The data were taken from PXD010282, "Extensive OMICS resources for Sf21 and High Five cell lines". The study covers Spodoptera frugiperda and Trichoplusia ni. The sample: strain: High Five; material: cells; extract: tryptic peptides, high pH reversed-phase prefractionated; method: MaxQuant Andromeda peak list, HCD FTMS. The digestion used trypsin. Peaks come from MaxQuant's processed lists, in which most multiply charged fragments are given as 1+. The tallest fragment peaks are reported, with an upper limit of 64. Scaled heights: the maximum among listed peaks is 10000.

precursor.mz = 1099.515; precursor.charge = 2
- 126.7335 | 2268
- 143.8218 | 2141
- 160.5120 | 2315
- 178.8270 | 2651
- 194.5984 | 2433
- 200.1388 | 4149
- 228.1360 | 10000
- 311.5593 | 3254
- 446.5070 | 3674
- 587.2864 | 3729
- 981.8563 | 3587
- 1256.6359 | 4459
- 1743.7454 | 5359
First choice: NLNIDENEAENIELSSEHK - low
Precursor neutral mass: 2197.015 Da
Peaks accounted for: 200.1388 (a2) | 228.1360 (b2) | 587.2864 (y5) | 1256.6359 (y11) | 1743.7454 (y15)